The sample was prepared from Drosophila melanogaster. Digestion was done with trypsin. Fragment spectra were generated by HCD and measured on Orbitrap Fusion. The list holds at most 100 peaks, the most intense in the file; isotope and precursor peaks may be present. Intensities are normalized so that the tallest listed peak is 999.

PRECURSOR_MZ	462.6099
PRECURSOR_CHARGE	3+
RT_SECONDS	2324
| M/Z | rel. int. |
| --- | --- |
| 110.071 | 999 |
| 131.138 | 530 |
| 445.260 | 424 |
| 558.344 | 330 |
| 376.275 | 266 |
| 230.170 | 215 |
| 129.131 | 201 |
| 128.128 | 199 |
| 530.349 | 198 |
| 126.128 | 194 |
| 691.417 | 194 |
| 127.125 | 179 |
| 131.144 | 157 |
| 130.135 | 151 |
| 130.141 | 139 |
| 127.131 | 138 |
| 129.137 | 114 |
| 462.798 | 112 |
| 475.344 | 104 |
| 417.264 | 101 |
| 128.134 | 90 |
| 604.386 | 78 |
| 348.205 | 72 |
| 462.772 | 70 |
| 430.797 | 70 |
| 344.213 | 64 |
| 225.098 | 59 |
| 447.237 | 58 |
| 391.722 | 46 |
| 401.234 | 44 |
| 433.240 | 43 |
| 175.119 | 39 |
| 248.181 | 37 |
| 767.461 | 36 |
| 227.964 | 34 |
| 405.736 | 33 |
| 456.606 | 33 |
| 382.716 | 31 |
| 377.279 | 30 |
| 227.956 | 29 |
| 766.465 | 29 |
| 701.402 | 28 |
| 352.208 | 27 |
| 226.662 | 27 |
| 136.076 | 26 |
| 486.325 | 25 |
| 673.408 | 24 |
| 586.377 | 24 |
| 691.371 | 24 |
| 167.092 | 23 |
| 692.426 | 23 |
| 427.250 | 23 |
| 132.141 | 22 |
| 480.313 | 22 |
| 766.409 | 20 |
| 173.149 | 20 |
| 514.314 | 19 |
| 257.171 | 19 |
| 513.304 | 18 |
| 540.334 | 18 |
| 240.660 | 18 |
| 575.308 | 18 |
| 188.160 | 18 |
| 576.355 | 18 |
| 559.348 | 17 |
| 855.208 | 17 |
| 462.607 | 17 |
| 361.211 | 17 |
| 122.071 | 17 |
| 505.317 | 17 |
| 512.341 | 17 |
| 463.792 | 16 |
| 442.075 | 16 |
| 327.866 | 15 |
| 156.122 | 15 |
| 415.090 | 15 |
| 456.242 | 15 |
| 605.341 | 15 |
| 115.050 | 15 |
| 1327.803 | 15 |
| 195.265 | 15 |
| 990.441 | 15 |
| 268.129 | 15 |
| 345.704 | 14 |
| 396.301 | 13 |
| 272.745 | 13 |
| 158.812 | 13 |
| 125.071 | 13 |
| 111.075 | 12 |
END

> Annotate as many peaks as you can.
376.275 (y1), 475.344 (y2), 604.386 (y3), 691.417 (y4), 344.213 (b2), 445.260 (b3), 558.344 (b4), 348.205 (b5²⁺), 391.722 (b6²⁺), 456.242 (b7²⁺), 586.377 (y3-H2O), 673.408 (y4-H2O), 405.736 (y5-H2O²⁺), 427.250 (b3-H2O), 540.334 (b4-H2O), 382.716 (b6-H2O²⁺), 447.237 (b7-H2O²⁺), 417.264 (a3), 530.349 (a4), 456.606 (precursor-H2O³⁺), 462.607 (precursor³⁺), 225.098 (HS internal), 110.071 (H immonium), 230.170 (intact tag), 126.128 (tag reporter), 127.125 (tag reporter), 127.131 (tag reporter), 128.128 (tag reporter), 128.134 (tag reporter), 129.131 (tag reporter), 129.137 (tag reporter), 130.135 (tag reporter), 130.141 (tag reporter), 131.138 (tag reporter), 131.144 (tag reporter), 111.075 (H immonium+i), 132.141 (tag reporter+i), 377.279 (y1+i), 559.348 (b4+i), 692.426 (y4+i)

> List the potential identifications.
[TMT6plex]-GGTIHSEVK[TMT6plex]
P(correct): 99%
Also possible: none in contention

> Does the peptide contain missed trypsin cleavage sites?
It has none.

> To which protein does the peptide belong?
rRNA biogenesis protein RRP5 (Rrp5, Q9VC94), residues 11 to 19.